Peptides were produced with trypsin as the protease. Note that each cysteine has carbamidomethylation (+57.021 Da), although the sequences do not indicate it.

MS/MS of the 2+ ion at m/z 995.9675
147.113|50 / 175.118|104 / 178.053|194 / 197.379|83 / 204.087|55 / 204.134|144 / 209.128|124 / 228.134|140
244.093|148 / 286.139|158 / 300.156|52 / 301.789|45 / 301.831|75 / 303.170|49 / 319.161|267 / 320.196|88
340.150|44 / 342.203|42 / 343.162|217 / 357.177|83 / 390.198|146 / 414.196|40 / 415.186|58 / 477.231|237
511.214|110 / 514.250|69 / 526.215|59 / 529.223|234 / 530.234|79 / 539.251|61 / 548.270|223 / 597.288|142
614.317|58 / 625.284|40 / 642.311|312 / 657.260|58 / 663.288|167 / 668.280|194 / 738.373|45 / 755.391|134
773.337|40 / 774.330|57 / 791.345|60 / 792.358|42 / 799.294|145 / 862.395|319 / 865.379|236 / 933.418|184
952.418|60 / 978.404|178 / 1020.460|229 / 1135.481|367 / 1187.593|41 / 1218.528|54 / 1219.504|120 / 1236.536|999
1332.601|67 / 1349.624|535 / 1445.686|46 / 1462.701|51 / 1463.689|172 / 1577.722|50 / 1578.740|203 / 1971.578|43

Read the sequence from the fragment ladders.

Precursor record: m/z 995.9675 | charge 2+ | neutral mass 1989.920 Da.

Series: y; read from: C-terminus; start: water plus a proton (19.018):
y1 147.113: +128.095 = K
y2 204.134: +57.021 = G
y3 319.161: +115.027 = tentatively D
y4 390.198: +71.037 = A
y5 477.231: +87.033 = S
y6 548.270: +71.039 = A
y7 663.288: +115.018 = D
y8 791.345: +128.057 = Q
y9 862.395: +71.050 = A
y10 933.418: +71.023 = A
y11 1020.460: +87.042 = S
y12 1135.481: +115.021 = D
y13 1236.536: +101.055 = T
y14 1349.624: +113.088 = L/I
y15 1462.701: +113.077 = L/I
y16 1577.722: +115.021 = D
What is left from the last y ion to MH+: 413.21 = an unread stretch

Reading from the N-terminal end, the b series starts at a proton (1.007):
b? 286.139: +285.132 = a gap (could be E + R, or V + W, in either order)
b? 414.196: +128.057 = Q
b? 529.223: +115.027 = D
b? 642.311: +113.088 = L/I
b? 755.391: +113.080 = L/I

Result: [285.132 Da]QDLLTDSAAQDASA[115.027 Da]GK, incomplete where a mass is shown. L is written for L/I.

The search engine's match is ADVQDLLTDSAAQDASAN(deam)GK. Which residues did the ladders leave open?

285.132 = ADV (calculated 285.132)
115.027 = N(deam) (calculated 115.027)
Its calculated mass is 1989.913 Da, and the precursor gives 1989.920.

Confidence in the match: very strong
Annotation:
147.113,y1 +K
204.134,y2 +G
319.161,y3 +N(deam)
390.198,y4 +A
477.231,y5 +S
548.270,y6 +A
663.288,y7 +D
791.345,y8 +Q
862.395,y9 +A
933.418,y10 +A
1020.460,y11 +S
1135.481,y12 +D
1236.536,y13 +T
1349.624,y14 +L
1462.701,y15 +L
1577.722,y16 +D
286.139,b3 +ADV
414.196,b4 +Q
529.223,b5 +D
642.311,b6 +L
755.391,b7 +L
773.337,y8-H2O
774.330,y8-NH3
1218.528,y13-H2O
1219.504,y13-NH3
1332.601,y14-NH3
1445.686,y15-NH3
511.214,b5-H2O
625.284,b6-NH3
738.373,b7-NH3
614.317,a6
228.134,internal VQ
244.093,internal QD
342.203,internal DLL
343.162,internal DVQ
357.177,internal QDL